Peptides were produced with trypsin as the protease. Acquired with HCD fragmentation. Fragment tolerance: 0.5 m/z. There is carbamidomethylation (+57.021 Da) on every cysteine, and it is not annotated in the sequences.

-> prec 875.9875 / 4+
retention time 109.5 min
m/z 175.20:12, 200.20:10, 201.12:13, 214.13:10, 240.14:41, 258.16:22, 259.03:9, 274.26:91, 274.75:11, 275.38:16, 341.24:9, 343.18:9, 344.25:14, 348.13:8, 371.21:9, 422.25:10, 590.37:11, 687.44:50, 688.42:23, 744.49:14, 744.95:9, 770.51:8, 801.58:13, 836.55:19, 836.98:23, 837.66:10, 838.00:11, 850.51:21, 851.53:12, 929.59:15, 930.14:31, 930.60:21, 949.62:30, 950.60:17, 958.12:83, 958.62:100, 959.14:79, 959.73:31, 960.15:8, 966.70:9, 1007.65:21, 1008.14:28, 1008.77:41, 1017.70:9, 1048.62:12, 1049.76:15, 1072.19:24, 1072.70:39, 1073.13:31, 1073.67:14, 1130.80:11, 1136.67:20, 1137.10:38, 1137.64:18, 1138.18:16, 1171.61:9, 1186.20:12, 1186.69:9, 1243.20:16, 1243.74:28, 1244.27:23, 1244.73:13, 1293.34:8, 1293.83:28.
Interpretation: ASVISLFAKVNVEEVGGEALGRLLVVYPWTQR
P(correct): 50%
Competing matches: ASVLSLFAKVNVEEVGGEALGRLLVVYPWTQR - 50%
These differ only by I and L, which have the same mass.
Measured neutral mass: 3499.921 Da
Identified fragments, assuming the first:
| m/z | ion |
|---|---|
| 175.20 | y1+ |
| 240.14 | b3-H2O+ |
| 258.16 | b3+ |
| 344.25 | y5++ |
| 371.21 | b4+ |
| 590.37 | y4+ |
| 687.44 | y5+ |
| 688.42 | y5+ M+1 |
| 744.49 | b14++ or y12++ |
| 836.55 | y14++ |
| 850.51 | y6+ |
| 851.53 | y6+ M+1 |
| 929.59 | y16++ |
| 949.62 | y7+ |
| 950.60 | y7+ M+1 |
| 958.12 | y17++ |
| 1007.65 | y18++ or b20++ |
| 1048.62 | y8+ |
| 1072.19 | y19++ |
| 1130.80 | b11+ |
| 1137.10 | y20++ |
| 1186.20 | y21++ |
| 1243.20 | y22++ |